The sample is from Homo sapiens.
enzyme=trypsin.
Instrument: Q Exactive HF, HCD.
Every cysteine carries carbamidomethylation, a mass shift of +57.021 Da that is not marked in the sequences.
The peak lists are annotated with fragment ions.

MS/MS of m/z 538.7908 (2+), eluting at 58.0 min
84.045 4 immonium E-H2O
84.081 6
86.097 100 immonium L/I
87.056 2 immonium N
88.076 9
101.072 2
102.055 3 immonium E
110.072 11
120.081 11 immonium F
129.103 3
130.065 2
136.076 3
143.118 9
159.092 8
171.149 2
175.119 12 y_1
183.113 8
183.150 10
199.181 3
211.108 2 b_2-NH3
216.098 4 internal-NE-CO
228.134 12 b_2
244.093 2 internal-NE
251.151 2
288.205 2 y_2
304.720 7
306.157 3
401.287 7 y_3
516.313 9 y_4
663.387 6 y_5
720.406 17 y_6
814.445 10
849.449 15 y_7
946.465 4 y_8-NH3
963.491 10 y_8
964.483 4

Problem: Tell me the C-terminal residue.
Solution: R (arginine).

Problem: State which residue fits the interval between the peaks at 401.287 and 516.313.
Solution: Taking the difference yields 115.026, in agreement with aspartate (D), residue mass 115.027.

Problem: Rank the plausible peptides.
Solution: INEGFDLLR, probability 99%

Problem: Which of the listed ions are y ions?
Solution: y1, y2, y3, y4, y5, y6, y7 and y8.

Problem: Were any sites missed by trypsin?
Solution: Zero missed sites.

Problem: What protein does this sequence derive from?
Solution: Alcohol dehydrogenase 1C (ADH1C, P00326), residues 356 to 364.